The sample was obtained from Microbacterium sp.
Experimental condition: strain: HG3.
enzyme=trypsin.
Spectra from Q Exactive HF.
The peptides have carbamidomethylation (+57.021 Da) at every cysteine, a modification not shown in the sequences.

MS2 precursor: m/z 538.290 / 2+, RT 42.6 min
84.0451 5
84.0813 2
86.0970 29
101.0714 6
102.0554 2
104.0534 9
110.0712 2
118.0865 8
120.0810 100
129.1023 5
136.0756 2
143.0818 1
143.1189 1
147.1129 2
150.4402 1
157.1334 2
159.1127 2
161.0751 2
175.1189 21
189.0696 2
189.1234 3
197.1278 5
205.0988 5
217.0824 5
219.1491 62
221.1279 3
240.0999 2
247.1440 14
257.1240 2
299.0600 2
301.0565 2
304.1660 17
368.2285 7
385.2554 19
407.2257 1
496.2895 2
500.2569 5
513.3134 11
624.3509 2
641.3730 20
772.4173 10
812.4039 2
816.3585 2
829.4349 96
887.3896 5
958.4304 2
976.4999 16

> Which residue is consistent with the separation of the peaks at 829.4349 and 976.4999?
For a gap of 147.0650, the match is phenylalanine (F), with residue mass 147.0684.

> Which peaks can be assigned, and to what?
175.1189	y(1)
385.2554	y(3)
513.3134	y(4)
641.3730	y(5)
772.4173	y(6)
829.4349	y(7)
976.4999	y(8)
247.1440	b(2)
304.1660	b(3)
368.2285	y(3)-NH3
496.2895	y(4)-NH3
624.3509	y(5)-NH3
812.4039	y(7)-NH3
219.1491	a(2)
161.0751	int. GM-CO
189.0696	int. GM
205.0988	int. FG
257.1240	int. QQ
84.0451	imm Q-NH3
86.0970	imm L/I
101.0714	imm Q
104.0534	imm M
120.0810	imm F

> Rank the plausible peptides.
VFGMQQPIR
Confidence: near certain

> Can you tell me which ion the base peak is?
The peak at m/z 120.0810 comes from imm F, that is, the immonium ion of phenylalanine.

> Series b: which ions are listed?
b2 and b3.

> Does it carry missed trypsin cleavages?
The peptide contains none.